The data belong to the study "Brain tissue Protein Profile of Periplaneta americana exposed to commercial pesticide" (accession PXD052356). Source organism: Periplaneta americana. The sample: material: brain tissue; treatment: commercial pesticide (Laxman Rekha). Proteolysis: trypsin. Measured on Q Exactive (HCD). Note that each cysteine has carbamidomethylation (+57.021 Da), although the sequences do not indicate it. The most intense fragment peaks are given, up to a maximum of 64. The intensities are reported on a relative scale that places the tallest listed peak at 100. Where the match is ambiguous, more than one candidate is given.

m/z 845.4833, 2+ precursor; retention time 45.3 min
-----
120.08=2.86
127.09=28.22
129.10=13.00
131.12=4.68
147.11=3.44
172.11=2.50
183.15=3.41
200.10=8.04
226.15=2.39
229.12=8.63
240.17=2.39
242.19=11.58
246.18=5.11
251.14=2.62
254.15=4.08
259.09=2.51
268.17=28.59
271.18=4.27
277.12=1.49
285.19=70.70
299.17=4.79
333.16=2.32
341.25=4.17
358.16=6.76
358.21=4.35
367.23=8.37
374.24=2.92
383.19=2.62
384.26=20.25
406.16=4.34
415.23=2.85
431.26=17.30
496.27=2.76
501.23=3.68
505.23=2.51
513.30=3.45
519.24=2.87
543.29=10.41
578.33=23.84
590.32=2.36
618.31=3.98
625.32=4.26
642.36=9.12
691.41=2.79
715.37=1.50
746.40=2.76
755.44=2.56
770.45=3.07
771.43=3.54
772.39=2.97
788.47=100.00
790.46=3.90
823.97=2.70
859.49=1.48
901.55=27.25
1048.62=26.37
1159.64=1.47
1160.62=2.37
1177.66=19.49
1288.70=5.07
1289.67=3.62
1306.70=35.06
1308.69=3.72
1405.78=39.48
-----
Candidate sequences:
- LK(+43.01)VEEFLPIFGQVK, probability 0.90
Monoisotopic mass: 1688.9501 Da; Error: +1.1 ppm; Intensity explained: 82%; Bonds covered: 12 of 13; Order not fixed by the main ion series: L1-K2
Marked peaks:
- 120.08: immonium F
- 129.10: y1-18
- 147.11: y1
- 229.12: int VE
- 246.18: y2
- 259.09: int EE
- 268.17: b2-17
- 271.18: int K(+43.01)V
- 277.12: int EF
- 285.19: b2
- 333.16: int FGQ
- 358.16: int VEE
- 358.21: int FLP
- 367.23: b3-17
- 374.24: y3
- 384.26: b3
- 406.16: int EEF
- 415.23: int PIFG
- 431.26: y4
- 496.27: b4-17
- 505.23: int VEEF
- 513.30: b4
- 543.29: int PIFGQ
- 578.33: y5
- 625.32: b5-17
- 642.36: int PIFGQV
- 691.41: y6
- 771.43: y7-17
- 772.39: b6-17
- 788.47: y7
- 901.55: y8
- 1048.62: y9
- 1177.66: y10
- 1288.70: y11-18
- 1289.67: y11-17
- 1306.70: y11
- 1405.78: y12